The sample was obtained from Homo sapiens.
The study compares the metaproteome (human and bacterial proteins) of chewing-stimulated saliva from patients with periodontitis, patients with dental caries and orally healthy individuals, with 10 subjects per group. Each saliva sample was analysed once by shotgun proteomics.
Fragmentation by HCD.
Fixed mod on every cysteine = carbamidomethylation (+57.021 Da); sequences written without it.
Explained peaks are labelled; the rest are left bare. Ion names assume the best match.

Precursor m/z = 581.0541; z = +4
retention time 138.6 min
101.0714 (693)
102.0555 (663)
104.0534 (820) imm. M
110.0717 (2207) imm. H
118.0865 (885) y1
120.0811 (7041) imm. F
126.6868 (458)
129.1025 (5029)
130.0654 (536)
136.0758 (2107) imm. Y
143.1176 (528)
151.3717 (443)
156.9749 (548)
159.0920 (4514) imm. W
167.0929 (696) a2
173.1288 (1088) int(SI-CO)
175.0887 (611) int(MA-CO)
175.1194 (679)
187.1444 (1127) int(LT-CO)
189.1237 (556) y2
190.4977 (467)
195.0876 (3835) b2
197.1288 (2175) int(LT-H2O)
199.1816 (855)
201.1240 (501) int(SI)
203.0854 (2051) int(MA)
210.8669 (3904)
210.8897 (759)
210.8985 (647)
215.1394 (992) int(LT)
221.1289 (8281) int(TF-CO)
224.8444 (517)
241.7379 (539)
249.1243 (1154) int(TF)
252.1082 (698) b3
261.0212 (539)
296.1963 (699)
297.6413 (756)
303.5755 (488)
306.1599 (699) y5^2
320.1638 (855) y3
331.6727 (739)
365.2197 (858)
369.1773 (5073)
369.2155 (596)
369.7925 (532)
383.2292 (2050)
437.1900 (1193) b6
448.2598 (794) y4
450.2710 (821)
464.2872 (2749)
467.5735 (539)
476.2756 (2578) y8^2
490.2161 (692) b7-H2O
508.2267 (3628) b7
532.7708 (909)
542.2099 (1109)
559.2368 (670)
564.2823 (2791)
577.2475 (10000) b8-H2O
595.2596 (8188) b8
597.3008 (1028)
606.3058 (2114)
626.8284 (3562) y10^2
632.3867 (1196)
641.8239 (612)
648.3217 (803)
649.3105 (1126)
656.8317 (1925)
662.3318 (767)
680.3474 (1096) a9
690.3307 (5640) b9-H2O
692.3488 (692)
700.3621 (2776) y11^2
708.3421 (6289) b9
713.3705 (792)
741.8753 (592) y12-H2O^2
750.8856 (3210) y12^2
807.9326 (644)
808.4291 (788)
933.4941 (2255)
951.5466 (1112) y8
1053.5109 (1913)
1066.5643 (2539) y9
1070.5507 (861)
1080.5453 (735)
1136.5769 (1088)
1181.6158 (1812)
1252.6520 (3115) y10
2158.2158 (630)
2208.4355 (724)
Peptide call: GHGAGGASILTFWDARLYKMAV 0.99
Modifications: none; Chemical formula: C106H161N29O28S; Order not fixed by the main ion series: G1-H2, A4-G6, A15-L17